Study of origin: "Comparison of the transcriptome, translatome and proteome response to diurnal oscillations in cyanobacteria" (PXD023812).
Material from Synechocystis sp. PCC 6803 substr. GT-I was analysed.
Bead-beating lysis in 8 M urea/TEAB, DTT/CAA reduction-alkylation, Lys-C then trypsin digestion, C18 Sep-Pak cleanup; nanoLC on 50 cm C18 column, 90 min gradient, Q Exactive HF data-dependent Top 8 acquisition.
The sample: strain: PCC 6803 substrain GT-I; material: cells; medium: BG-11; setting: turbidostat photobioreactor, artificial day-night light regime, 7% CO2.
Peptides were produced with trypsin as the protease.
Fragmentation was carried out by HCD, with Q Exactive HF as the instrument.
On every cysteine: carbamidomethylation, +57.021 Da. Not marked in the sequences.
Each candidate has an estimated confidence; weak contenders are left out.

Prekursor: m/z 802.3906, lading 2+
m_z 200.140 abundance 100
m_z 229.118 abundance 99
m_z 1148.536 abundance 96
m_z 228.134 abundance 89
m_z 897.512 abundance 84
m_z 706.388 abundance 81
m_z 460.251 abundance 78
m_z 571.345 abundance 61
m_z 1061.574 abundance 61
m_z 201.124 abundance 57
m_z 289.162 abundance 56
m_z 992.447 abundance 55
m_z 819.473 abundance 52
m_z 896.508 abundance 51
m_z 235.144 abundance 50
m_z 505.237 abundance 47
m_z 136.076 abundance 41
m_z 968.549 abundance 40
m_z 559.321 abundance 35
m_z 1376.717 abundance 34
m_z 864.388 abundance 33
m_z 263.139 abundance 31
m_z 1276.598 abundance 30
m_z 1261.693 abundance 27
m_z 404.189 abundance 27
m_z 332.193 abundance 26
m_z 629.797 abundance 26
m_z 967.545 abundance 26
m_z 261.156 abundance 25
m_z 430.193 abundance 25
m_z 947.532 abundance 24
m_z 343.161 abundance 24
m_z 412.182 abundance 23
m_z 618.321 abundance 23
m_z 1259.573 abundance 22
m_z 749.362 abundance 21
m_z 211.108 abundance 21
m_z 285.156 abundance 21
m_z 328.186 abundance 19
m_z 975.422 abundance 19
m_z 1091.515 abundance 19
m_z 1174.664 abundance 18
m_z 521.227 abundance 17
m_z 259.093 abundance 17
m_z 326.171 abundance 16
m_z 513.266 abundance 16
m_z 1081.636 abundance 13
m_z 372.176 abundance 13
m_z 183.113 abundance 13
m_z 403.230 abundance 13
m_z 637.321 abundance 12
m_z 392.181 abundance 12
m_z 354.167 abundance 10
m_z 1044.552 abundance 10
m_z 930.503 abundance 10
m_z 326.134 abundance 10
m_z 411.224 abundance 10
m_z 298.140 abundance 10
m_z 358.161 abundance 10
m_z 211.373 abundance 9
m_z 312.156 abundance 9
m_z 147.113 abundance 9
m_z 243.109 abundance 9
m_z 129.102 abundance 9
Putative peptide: DLVQGVQDMITN(deam)GGR
Confidence: 99%
Runners-up: none
PTMs: deamidation on N12
Theoretical neutral mass: 1602.7672 Da
Mass error: -0.3 ppm
From protein: Ferredoxin--nitrite reductase (nirA, Q55366)
Position in protein: 149-163
Organism: Synechocystis sp.
Stretches of unproven order: D1-L2, G13-R15
Annotated peaks: 201.124 [a2], 211.108 [b2-H2O], 229.118 [b2], 285.156 [VQG internal], 289.162 [y3], 328.186 [b3], 343.161 [VQD internal], 404.189 [y4], 505.237 [y5], 513.266 [b5], 618.321 [y6], 629.797 [y12-H2O++], 749.362 [y7], 864.388 [y8], 975.422 [y9-NH3], 992.447 [y9], 1091.515 [y10], 1148.536 [y11], 1259.573 [y12-NH3], 1276.598 [y12]